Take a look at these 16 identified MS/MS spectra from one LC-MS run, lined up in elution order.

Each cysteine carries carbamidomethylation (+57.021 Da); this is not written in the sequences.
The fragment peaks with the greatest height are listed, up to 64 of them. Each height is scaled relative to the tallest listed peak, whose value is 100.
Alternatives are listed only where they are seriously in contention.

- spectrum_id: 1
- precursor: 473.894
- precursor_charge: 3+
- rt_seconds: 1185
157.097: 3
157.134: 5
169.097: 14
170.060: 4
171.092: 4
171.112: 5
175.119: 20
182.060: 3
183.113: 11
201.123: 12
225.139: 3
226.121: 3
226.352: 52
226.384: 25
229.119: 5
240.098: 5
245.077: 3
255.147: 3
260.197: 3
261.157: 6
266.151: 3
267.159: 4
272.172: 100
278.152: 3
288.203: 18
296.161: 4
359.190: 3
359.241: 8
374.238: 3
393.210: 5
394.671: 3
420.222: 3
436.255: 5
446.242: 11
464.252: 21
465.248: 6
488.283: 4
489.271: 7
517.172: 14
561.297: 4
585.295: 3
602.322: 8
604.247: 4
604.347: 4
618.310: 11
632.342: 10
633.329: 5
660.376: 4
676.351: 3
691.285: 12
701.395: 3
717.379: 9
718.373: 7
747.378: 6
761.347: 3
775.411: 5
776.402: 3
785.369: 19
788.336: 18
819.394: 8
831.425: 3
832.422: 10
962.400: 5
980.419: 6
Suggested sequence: APPPTPAPSGCDPR
P(correct): 99%
Fragment ions:
mz,ion
175.119,y1
272.172,y2
604.247,y5
691.285,y6
788.336,y7
394.671,y7++
169.097,b2
266.151,b3
464.252,b5
561.297,b6
632.342,b7
255.147,y2-NH3
446.242,b5-H2O
436.255,a5
604.347,a7
278.152,internal PPT-H2O
296.161,internal PPT
517.172,internal PSGCD

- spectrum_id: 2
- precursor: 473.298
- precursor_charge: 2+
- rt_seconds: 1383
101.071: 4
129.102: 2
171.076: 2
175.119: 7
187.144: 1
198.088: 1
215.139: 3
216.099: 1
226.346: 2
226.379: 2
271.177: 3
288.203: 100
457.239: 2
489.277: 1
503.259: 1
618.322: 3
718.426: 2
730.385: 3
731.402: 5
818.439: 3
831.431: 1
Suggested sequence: KVFSPVIR
P(correct): 90%
Fragment ions:
mz,ion
175.119,y1
288.203,y2
718.426,y6
271.177,y2-NH3

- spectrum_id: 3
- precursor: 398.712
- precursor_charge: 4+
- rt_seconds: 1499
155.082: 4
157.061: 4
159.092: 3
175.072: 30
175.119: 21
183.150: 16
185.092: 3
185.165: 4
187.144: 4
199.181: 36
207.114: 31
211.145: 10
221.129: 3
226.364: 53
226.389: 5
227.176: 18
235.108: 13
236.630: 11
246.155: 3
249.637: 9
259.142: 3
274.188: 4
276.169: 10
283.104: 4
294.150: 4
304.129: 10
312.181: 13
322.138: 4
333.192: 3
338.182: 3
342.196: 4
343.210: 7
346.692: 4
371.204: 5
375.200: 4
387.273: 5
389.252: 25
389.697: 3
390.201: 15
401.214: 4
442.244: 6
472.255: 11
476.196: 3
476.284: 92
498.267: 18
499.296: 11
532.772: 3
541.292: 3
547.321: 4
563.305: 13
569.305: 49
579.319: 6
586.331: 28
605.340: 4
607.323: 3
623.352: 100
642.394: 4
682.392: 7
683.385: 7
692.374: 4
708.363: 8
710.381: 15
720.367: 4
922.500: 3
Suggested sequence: KQNAPMTLEEFRK
P(correct): 90%
Fragment ions:
mz,ion
579.319,y4
708.363,y5
922.500,y7
371.204,b3
442.244,b4
343.210,a3
Probable co-eluting peptide: IIAPPER, 2+, precursor 398.24. Ions: y1 175.119, b2 227.176, y3 401.214, y4 498.267, y5 569.305, y6 682.392

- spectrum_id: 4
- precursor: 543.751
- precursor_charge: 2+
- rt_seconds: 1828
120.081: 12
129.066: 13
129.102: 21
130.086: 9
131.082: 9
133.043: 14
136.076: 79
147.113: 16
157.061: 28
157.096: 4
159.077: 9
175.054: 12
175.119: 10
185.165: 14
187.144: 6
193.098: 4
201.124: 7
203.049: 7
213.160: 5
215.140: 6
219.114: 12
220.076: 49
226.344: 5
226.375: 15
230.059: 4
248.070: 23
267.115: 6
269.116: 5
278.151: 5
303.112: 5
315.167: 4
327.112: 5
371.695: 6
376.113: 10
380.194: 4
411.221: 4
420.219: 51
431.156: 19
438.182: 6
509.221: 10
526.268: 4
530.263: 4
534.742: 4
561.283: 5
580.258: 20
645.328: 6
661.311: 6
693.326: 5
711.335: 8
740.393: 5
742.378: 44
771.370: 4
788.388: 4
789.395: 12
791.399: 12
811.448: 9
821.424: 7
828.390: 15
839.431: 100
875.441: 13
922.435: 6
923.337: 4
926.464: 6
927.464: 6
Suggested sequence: CSPPSFTYK
P(correct): 99%
Fragment ions:
mz,ion
147.113,y1
411.221,y3
645.328,y5
742.378,y6
371.695,y6++
839.431,y7
420.219,y7++
926.464,y8
248.070,b2
129.102,y1-H2O
130.086,y1-NH3
821.424,y7-H2O
230.059,b2-H2O
327.112,b3-H2O
133.043,a1
220.076,a2
534.742,precursor-H2O++
530.263,internal PPSFT
693.326,internal PPSFTY
120.081,imm F
136.076,imm Y
Probable co-eluting peptide: SAVGFEYQGK, 2+, precursor 543.26. Ions: b2 159.077, b4 315.167, y6 771.370, y7 828.390, y8 927.464

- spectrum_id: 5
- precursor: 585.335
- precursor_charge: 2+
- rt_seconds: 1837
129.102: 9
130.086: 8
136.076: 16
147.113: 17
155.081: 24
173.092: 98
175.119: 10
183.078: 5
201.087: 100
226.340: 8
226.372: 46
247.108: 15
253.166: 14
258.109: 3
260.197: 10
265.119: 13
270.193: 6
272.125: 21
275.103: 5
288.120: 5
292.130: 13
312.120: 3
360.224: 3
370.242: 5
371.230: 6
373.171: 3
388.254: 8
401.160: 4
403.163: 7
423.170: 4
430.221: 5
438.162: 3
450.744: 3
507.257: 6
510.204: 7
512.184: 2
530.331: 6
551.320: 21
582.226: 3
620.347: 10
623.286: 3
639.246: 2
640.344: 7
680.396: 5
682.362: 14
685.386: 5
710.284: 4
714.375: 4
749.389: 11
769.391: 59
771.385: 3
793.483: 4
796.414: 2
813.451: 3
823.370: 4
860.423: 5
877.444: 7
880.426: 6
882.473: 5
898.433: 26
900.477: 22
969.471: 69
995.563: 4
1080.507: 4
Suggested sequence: LRPSADELLR
P(correct): 98%
Fragment ions:
mz,ion
175.119,y1
530.331,y4
900.477,y8
450.744,y8++
270.193,b2
640.344,b6
769.391,b7
882.473,b8
995.563,b9
253.166,b2-NH3
Probable co-eluting peptide: AEAESMYQIK, 2+, precursor 585.28. Ions: y1 147.113, b2 201.087, y2 260.197, b3 272.125, y3 388.254, y4 551.320, y5 682.362, y7 898.433, y8 969.471

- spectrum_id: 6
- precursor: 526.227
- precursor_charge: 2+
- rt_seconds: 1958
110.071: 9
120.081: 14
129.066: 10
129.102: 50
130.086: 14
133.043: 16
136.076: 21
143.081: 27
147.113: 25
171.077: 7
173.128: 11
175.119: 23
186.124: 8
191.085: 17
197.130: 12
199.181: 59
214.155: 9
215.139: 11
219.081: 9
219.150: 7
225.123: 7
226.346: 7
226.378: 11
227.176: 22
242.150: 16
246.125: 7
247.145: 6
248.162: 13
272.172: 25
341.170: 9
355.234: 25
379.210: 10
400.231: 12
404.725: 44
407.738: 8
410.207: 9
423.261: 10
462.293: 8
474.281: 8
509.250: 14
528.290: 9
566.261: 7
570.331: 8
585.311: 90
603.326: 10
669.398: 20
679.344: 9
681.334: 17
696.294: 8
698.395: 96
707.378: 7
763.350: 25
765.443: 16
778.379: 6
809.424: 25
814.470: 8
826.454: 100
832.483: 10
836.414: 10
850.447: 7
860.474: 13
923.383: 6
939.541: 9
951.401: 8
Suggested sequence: AGCCEWLR
P(correct): 99%
Fragment ions:
mz,ion
175.119,y1
474.281,y3
603.326,y4
763.350,y5
923.383,y6
129.066,b2
585.311,y4-H2O
133.043,imm C(cam)
Probable co-eluting peptide: LLQLGQQPR, 2+, precursor 526.82. Ions: b2 227.176, y2 272.172, b3 355.234, y3 400.231, y4 528.290, y6 698.395, y7 826.454, y8 939.541

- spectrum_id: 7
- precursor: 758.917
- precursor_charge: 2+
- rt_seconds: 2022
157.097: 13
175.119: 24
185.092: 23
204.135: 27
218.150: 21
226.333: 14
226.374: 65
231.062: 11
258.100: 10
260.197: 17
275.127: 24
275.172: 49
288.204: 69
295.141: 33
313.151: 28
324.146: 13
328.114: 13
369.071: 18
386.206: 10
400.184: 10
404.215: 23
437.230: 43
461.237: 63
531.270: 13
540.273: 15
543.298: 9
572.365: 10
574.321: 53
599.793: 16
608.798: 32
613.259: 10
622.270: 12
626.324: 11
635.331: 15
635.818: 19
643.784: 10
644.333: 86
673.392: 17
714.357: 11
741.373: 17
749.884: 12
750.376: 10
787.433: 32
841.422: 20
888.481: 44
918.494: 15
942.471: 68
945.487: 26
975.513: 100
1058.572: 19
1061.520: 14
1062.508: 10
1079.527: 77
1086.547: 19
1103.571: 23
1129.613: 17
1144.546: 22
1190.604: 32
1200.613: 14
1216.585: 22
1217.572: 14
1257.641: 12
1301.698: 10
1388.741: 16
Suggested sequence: KSTAALEEDAQILK
P(correct): 90%
Fragment ions:
mz,ion
260.197,y2
945.487,y8
1058.572,y9
1129.613,y10
1301.698,y12
1388.741,y13
1144.546,b11
1257.641,b12

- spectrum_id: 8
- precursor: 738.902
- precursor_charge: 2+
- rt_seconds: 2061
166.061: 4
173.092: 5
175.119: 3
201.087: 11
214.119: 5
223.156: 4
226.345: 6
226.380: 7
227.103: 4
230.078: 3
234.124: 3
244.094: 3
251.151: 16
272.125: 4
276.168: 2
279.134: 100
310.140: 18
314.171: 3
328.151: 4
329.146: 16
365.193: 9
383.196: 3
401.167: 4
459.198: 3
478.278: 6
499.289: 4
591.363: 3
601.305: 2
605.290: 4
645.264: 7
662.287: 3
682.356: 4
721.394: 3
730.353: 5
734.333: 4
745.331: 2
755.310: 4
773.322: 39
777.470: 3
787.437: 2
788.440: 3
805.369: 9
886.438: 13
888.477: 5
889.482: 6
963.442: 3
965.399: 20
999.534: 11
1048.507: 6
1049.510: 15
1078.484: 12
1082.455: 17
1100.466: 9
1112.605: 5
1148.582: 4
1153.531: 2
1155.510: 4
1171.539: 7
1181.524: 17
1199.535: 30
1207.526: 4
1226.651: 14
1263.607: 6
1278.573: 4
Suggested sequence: LHNILGVETGGPGGR
P(correct): 99%
Fragment ions:
mz,ion
175.119,y1
601.305,y7
730.353,y8
886.438,y10
1112.605,y12
1226.651,y13
682.356,y14++
251.151,b2
365.193,b3
478.278,b4
591.363,b5
223.156,a2
Probable co-eluting peptide: AEAELCAEAEETR, 2+, precursor 739.83. Ions: b2 201.087, b3 272.125, y2 276.168, b4 401.167, y5 605.290, y6 734.333, y7 805.369, y8 965.399, y9 1078.484, y10 1207.526

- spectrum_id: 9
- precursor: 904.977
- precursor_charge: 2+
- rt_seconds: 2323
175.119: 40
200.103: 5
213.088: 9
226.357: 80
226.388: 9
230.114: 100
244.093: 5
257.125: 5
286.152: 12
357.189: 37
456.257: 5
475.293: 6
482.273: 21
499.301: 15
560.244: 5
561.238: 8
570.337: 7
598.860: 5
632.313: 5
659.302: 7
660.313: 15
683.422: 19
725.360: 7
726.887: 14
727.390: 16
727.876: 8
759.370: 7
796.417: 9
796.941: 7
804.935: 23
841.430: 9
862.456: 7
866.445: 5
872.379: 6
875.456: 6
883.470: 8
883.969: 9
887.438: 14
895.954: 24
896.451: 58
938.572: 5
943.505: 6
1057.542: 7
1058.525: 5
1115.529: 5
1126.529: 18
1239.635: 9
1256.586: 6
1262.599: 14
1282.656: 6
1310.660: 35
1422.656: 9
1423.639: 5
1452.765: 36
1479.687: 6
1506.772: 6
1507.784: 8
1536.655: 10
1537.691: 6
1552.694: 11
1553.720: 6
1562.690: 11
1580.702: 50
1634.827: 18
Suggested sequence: AERPGLQNMELAPVQR
P(correct): 99%
Fragment ions:
mz,ion
175.119,y1
499.301,y4
570.337,y5
683.422,y6
943.505,y8
1057.542,y9
1452.765,y13
726.887,y13++
804.935,y14++
357.189,b3
866.445,b8
1126.529,b10
1310.660,b12
1506.772,b14
1634.827,b15
286.152,y2-NH3
482.273,y4-NH3
796.417,y14-NH3++
1282.656,a12
896.451,precursor-NH3++
727.390,y13++ M+1
1507.784,b14 M+1

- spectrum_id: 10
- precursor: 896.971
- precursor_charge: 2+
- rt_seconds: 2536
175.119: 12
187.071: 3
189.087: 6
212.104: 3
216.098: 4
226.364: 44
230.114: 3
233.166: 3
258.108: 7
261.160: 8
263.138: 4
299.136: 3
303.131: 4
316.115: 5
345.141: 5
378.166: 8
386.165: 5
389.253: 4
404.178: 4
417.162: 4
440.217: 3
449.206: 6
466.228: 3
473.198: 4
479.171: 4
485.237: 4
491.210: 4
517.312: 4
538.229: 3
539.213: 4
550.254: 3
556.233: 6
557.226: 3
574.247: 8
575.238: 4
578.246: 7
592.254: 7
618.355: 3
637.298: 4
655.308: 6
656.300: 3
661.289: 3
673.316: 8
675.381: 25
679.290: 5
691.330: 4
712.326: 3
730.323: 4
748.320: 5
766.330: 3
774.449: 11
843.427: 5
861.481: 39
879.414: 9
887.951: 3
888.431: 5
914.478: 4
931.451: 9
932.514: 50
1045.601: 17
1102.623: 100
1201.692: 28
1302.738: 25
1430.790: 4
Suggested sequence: STSSQTVGLASVGTQTIR
P(correct): 99%
Fragment ions:
mz,ion
175.119,y1
389.253,y3
517.312,y4
618.355,y5
675.381,y6
774.449,y7
861.481,y8
932.514,y9
1045.601,y10
1102.623,y11
1201.692,y12
1302.738,y13
1430.790,y14
189.087,b2
491.210,b5
592.254,b6
691.330,b7
258.108,b3-H2O
345.141,b4-H2O
473.198,b5-H2O
574.247,b6-H2O
575.238,b6-NH3
673.316,b7-H2O
843.427,b9-H2O
212.104,internal QT-H2O
216.098,internal SQ
230.114,internal QT
303.131,internal SSQ
404.178,internal TSSQ

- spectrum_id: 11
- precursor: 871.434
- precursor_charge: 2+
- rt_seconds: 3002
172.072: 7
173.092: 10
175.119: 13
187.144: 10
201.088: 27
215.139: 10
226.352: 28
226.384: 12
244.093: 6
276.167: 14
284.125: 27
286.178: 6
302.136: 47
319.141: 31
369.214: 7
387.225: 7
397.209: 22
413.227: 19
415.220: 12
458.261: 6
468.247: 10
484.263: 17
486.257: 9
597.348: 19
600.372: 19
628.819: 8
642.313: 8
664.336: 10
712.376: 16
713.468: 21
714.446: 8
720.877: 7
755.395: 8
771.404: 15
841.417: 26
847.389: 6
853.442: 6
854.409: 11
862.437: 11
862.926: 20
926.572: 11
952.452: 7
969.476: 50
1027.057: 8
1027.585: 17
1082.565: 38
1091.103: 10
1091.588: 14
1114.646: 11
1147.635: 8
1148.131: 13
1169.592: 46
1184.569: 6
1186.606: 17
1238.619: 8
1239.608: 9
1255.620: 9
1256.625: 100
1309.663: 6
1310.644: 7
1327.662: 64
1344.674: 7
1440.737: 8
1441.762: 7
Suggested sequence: AETLASSLQEDLAHTR
P(correct): 90%
Fragment ions:
mz,ion
175.119,y1
276.167,y2
413.227,y3
484.263,y4
597.348,y5
712.376,y6
841.417,y7
969.476,y8
1082.565,y9
1169.592,y10
1256.625,y11
628.819,y11++
1327.662,y12
664.336,y12++
1440.737,y13
720.877,y13++
771.404,y14++
201.088,b2
302.136,b3
415.220,b4
486.257,b5
952.452,y8-NH3
1238.619,y11-H2O
1239.608,y11-NH3
1309.663,y12-H2O
1310.644,y12-NH3
284.125,b3-H2O
397.209,b4-H2O
468.247,b5-H2O
642.313,b7-H2O
755.395,b8-H2O
173.092,a2
387.225,a4
458.261,a5
862.437,precursor-H2O++
862.926,precursor-NH3++
187.144,internal TL-CO
215.139,internal TL
286.178,internal TLA

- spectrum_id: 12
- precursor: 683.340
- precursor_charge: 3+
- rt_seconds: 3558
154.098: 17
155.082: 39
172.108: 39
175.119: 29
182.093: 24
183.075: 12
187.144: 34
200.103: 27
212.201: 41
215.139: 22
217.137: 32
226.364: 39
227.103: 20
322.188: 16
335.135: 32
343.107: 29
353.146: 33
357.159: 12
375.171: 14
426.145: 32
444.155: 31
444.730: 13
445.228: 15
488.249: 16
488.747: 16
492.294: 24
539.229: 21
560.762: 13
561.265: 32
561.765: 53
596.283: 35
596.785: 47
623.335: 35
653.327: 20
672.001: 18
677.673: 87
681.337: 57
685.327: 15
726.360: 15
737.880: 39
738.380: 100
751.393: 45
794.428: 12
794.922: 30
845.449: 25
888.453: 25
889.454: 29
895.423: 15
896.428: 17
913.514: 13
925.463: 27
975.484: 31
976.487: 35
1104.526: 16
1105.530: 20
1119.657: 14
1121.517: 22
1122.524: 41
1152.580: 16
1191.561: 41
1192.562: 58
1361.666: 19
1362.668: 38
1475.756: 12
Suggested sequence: QACTLLGISESHQMGIFR
P(correct): 99%
Fragment ions:
mz,ion
175.119,y1
322.188,y2
492.294,y4
623.335,y5
751.393,y6
888.453,y7
444.730,y7++
975.484,y8
488.249,y8++
1104.526,y9
1191.561,y10
596.283,y10++
1361.666,y12
681.337,y12++
737.880,y13++
794.428,y14++
200.103,b2
182.093,b2-H2O
183.075,b2-NH3
343.107,b3-NH3
444.155,b4-NH3
726.360,b7-H2O
172.108,a2
357.159,internal CTL-H2O
375.171,internal CTL
488.747,y8++ M+1
596.785,y10++ M+1
976.487,y8 M+1
1105.530,y9 M+1
1192.562,y10 M+1

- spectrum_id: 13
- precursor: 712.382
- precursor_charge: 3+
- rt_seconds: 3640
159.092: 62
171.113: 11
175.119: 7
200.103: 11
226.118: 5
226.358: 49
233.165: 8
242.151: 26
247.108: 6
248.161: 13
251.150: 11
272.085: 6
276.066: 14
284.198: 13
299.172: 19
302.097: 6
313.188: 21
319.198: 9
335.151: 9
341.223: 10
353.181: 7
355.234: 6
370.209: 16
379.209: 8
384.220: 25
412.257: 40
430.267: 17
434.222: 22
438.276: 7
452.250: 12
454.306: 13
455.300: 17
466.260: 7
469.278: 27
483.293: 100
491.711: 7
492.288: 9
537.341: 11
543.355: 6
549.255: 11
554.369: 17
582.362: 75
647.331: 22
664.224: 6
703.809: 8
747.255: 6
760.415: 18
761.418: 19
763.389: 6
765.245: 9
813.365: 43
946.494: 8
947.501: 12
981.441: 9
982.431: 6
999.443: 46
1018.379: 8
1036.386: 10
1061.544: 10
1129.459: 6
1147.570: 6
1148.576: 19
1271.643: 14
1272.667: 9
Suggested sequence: LHQLPFQPTADELHFLTK
P(correct): 90%
Fragment ions:
mz,ion
248.161,y2
251.150,b2
379.209,b3
492.288,b4
Probable co-eluting peptide: DCSNWINVVCR, 2+, precursor 711.82. Ions: y1 175.119, b2 276.066, y2 335.151, y5 647.331, y6 760.415, y7 946.494, y9 1147.570

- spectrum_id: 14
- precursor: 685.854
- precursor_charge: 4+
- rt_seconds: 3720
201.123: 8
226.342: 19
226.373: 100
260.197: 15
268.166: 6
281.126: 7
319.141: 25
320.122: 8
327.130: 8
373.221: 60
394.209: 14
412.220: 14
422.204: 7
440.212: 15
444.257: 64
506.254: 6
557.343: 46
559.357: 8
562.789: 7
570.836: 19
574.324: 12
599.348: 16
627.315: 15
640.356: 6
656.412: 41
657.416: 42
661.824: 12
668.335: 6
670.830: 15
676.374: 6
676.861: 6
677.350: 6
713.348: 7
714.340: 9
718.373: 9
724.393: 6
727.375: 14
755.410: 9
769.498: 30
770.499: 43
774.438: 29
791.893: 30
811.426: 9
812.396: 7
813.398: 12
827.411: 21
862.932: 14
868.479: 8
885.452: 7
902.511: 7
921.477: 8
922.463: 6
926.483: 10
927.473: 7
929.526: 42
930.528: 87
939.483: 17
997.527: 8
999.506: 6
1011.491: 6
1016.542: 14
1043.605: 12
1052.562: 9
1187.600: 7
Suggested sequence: KKHELEMDLESLEAANQSLQADLK
P(correct): 99%
Fragment ions:
mz,ion
260.197,y2
574.324,y5
774.438,y7
902.511,y8
1016.542,y9
1011.491,b8
506.254,b8++
562.789,b9++
627.315,b10++
670.830,b11++
727.375,b12++
791.893,b13++
827.411,b14++
862.932,b15++
999.506,y9-NH3
661.824,b11-H2O++
718.373,b12-H2O++
Probable co-eluting peptide: GDGPICLVLAPTR, 2+, precursor 684.86. Ions: b4 327.130, y3 373.221, b5 440.212, y4 444.257, y5 557.343, y6 656.412, y7 769.498, b8 812.396, y8 929.526

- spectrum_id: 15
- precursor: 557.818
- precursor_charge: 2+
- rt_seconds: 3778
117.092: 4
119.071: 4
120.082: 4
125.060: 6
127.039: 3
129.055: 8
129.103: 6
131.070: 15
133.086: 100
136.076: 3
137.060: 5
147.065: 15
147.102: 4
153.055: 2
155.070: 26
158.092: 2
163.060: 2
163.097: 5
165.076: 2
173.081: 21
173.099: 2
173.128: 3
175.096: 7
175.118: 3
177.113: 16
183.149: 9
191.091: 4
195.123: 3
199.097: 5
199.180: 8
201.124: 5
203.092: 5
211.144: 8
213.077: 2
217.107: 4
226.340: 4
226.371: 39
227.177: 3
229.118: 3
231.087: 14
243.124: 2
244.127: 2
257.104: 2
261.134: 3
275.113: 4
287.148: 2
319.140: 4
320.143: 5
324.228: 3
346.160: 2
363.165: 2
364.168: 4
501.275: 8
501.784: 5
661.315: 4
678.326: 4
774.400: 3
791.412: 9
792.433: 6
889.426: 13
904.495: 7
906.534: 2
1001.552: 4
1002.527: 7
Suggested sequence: IPLLECLTR
P(correct): 90%
Fragment ions:
mz,ion
175.118,y1
678.326,y5
791.412,y6
904.495,y7
1001.552,y8
501.275,y8++
211.144,b2
324.228,b3
158.092,y1-NH3
183.149,a2

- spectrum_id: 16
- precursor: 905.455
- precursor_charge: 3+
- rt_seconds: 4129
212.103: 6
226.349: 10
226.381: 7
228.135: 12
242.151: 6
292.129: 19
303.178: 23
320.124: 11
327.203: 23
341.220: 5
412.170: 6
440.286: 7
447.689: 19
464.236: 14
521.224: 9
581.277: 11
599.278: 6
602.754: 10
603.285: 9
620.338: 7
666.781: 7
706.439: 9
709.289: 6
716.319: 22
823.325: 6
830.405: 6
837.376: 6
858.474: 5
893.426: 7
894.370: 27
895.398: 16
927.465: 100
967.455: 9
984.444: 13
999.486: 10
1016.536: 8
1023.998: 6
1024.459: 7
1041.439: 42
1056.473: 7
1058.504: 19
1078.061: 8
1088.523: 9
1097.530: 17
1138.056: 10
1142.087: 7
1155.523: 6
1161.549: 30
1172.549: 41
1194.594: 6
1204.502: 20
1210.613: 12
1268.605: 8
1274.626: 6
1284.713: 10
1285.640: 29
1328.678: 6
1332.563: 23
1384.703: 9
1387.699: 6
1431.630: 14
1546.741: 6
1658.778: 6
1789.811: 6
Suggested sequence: VVQIVEIMQQGSQLPCFHGSSTIR
P(correct): 90%
Fragment ions:
mz,ion
620.338,y6
1161.549,y10
581.277,y10++
1274.626,y11
1546.741,y14
967.455,y17++
1023.998,y18++
1088.523,y19++
1138.056,y20++
1194.594,y21++
327.203,b3
440.286,b4
893.426,y16-NH3++

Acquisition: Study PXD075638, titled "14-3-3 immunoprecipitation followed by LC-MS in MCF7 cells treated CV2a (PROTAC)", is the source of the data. Taxonomy: Homo sapiens. Pan-14-3-3 antibody immunoprecipitation from 1 mg lysate on protein A/G magnetic beads, on-bead trypsin digestion, C18 desalting; nanoLC C18 50 cm, 68 min gradient, Orbitrap Exploris 480, DDA HCD positive mode. Sample details: strain: MCF7; material: cells; extract: pan-14-3-3 immunoprecipitation. Proteolysis: trypsin. Note that the data were acquired on Orbitrap Exploris 480 with HCD fragmentation.